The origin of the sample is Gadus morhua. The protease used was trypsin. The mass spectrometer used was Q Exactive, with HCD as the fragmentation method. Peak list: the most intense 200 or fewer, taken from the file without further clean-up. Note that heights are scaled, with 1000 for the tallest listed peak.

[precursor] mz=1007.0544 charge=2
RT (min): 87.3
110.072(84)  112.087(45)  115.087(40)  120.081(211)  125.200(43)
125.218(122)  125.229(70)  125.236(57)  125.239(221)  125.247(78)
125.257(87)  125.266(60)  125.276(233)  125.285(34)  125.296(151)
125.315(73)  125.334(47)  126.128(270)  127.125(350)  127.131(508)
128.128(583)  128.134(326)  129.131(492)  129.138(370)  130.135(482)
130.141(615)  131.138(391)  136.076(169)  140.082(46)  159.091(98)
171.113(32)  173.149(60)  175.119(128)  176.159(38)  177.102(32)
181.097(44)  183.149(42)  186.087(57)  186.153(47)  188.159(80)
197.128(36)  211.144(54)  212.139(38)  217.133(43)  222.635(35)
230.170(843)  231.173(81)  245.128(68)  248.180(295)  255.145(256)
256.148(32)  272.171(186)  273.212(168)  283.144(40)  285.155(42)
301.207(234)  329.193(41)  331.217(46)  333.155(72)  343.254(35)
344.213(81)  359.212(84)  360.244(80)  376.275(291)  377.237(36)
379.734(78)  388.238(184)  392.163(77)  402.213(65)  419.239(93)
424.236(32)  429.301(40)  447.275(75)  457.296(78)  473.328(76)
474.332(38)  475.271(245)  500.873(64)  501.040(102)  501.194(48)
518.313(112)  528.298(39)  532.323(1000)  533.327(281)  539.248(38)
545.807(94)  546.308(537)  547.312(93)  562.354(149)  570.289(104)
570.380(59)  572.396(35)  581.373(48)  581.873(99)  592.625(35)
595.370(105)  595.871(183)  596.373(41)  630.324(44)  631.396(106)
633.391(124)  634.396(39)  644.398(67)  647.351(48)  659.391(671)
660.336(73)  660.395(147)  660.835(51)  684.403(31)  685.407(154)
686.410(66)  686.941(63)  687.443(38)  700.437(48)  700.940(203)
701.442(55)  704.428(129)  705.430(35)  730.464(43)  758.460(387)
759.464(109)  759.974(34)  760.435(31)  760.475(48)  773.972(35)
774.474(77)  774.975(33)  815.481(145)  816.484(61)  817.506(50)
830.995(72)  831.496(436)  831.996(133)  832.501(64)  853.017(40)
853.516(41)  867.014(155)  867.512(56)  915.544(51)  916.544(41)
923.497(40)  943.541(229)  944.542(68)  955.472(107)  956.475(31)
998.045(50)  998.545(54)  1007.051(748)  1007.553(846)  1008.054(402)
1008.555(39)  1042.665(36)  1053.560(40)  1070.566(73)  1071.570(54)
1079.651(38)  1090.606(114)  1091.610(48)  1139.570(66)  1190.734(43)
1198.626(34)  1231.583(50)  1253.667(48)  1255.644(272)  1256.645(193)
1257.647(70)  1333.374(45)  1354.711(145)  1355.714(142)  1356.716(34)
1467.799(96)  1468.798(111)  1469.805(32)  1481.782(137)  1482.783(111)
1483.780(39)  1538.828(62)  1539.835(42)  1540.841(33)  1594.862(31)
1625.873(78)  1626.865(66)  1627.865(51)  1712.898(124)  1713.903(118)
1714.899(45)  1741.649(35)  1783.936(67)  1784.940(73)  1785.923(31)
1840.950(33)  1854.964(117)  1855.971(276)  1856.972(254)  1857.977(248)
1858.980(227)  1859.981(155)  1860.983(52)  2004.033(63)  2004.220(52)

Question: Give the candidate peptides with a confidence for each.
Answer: [TMT6plex]-ASSALVGQFYLDLFPR
Match confidence: 0.99

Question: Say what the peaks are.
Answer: 112.087 = imm R-NH3, 120.081 = imm F, 126.128 = reporter ion, 127.125 = reporter ion, 127.131 = reporter ion, 128.128 = reporter ion, 128.134 = reporter ion, 129.131 = reporter ion, 129.138 = reporter ion, 130.135 = reporter ion, 130.141 = reporter ion, 131.138 = reporter ion, 136.076 = imm Y, 175.119 = y1, 186.087 = internal-GQ, 217.133 = internal-FP-CO, 230.170 = whole tag, 231.173 = whole tag M+1, 245.128 = internal-FP, 255.145 = y2-NH3, 256.148 = y2-NH3 M+1, 272.171 = y2, 273.212 = a1, 285.155 = internal-VGQ, 301.207 = b1, 333.155 = internal-GQF, 360.244 = a2, 388.238 = b2, 402.213 = y3-NH3, 419.239 = y3, 447.275 = a3, 475.271 = b3, 518.313 = a4, 528.298 = b4-H2O, 532.323 = y4, 533.327 = y4 M+1, 539.248 = internal-FYLD, 546.308 = b4, 547.312 = b4 M+1, 630.324 = y5-NH3, 631.396 = a5, 647.351 = y5, 659.391 = b5, 660.395 = b5 M+1, 730.464 = a6, 758.460 = b6, 759.464 = b6 M+1, 760.435 = y6, 815.481 = b7, 816.484 = b7 M+1, 915.544 = a8, 916.544 = a8 M+1, 923.497 = y7, 943.541 = b8, 944.542 = b8 M+1, 998.045 = precursor-H2O^2+, 998.545 = precursor-H2O^2+ M+1, 1007.051 = precursor^2+, 1007.553 = precursor^2+ M+1, 1008.054 = precursor^2+ M+2, 1008.555 = precursor^2+ M+3, 1070.566 = y8, 1071.570 = y8 M+1, 1090.606 = b9, 1091.610 = b9 M+1, 1198.626 = y9, 1253.667 = b10, 1255.644 = y10, 1256.645 = y10 M+1, 1257.647 = y10 M+2, 1354.711 = y11, 1355.714 = y11 M+1, 1356.716 = y11 M+2, 1467.799 = y12, 1468.798 = y12 M+1, 1469.805 = y12 M+2, 1481.782 = b12, 1482.783 = b12 M+1, 1483.780 = b12 M+2, 1538.828 = y13, 1539.835 = y13 M+1, 1540.841 = y13 M+2, 1594.862 = b13, 1625.873 = y14, 1626.865 = y14 M+1, 1627.865 = y14 M+2, 1712.898 = y15, 1713.903 = y15 M+1, 1714.899 = y15 M+2

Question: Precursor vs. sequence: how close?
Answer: Referenced to the computed m/z of 1007.0540, the error is +0.4 ppm.

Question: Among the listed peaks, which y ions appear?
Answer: y1, y2, y3, y4, y5, y6, y7, y8, y9, y10, y11, y12, y13, y14 and y15.

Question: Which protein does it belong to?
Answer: Thimet oligopeptidase 1 (thop1, A0A8C5BHZ1), residues 471 to 486.